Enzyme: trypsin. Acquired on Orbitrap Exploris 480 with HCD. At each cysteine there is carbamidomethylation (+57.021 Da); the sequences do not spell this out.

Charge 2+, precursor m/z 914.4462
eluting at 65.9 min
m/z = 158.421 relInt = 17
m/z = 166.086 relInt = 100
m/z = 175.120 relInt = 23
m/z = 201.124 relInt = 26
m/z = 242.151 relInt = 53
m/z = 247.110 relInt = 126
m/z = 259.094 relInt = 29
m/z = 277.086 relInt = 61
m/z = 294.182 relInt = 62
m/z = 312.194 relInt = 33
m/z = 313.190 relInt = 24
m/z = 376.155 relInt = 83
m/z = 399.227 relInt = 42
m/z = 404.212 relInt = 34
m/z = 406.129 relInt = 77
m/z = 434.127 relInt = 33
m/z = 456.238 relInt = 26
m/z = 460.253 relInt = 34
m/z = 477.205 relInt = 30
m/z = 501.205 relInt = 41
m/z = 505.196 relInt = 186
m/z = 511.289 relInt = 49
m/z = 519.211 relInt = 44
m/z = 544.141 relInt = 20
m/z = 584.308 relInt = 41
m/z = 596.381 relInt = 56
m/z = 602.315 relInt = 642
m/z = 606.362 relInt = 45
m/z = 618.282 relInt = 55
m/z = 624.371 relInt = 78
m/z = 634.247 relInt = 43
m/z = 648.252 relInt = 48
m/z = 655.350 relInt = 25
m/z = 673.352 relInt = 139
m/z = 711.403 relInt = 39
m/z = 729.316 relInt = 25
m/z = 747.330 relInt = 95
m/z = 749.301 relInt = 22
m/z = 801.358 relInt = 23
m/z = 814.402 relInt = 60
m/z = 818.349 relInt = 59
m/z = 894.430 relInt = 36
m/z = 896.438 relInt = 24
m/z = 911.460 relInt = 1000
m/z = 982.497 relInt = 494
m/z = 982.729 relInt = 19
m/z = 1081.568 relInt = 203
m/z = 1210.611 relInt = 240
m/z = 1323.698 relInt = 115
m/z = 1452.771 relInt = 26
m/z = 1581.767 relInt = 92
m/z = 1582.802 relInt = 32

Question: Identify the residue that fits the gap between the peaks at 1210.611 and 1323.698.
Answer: Spacing 113.087 -> leucine or isoleucine (L/I), residue mass 113.084.

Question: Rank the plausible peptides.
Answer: VM(ox)EEIEVAPPQEGEVR
P(correct): 99%
Next best: none close

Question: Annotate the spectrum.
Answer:
m/z 175.120: y1
m/z 460.253: y4
m/z 814.402: y7
m/z 911.460: y8
m/z 456.238: y8²⁺
m/z 982.497: y9
m/z 1081.568: y10
m/z 1210.611: y11
m/z 1323.698: y12
m/z 1581.767: y14
m/z 247.110: b2
m/z 376.155: b3
m/z 505.196: b4
m/z 618.282: b5
m/z 747.330: b6
m/z 894.430: y8-NH3
m/z 729.316: b6-H2O
m/z 477.205: a4
m/z 259.094: internal-EE
m/z 277.086: internal-M(ox)E
m/z 406.129: internal-M(ox)EE
m/z 519.211: internal-M(ox)EEI